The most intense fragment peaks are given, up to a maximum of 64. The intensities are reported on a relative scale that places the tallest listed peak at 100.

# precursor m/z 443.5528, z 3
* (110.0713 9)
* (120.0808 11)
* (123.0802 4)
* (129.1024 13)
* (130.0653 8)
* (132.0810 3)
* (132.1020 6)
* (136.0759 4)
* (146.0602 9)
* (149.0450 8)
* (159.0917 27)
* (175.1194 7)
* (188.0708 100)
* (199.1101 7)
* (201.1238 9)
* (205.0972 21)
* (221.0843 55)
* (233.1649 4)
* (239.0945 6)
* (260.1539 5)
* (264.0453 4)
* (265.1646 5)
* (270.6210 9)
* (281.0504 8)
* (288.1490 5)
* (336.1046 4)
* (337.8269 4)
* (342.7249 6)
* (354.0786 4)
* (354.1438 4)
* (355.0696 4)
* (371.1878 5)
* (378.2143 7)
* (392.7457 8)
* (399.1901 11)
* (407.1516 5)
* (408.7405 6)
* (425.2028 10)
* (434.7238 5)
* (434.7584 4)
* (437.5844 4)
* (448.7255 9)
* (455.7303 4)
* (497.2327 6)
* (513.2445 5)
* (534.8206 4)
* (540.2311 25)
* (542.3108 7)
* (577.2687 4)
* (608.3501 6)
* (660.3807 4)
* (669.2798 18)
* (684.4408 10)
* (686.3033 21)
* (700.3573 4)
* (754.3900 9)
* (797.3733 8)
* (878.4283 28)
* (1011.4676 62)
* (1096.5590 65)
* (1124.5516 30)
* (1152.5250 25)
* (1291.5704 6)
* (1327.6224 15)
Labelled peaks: 205.10 [y_1], 288.15 [b_2], 540.23 [b_4], 270.62 [b_4^2+], 669.28 [b_5], 797.37 [b_6], 399.19 [b_6^2+], 448.73 [b_7^2+], 1011.47 [b_8], 1124.55 [b_9], 878.43 [b_7-H2O], 497.23 [b_8-H2O^2+], 260.15 [a_2], 1096.56 [a_9], 110.07 [imm H], 159.09 [imm W]
Peptide matches: {"RMHDEKVDLW": "99%"}
Modifications: none; Theoretical neutral mass: 1327.6343 Da; Intensity explained: 42%; From protein: Aurora kinase A (AURKA, O14965); Neutral mass: 1327.637 Da; Order not shown by the fragments: R1-M2, H3-D4

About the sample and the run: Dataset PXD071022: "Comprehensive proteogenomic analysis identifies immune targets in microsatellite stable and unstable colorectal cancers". The specimen is from Homo sapiens. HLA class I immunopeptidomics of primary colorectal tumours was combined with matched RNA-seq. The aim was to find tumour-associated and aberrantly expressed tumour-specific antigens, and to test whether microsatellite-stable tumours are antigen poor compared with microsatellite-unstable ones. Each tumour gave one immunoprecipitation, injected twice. Sample conditions: material: primary tumor tissue (colon); clinical group: mucinous adenocarcinoma; extract: HLA class I peptides (W6/32 immunoprecipitation). The peptides were measured without protease digestion. Acquisition was done on Orbitrap Ascend.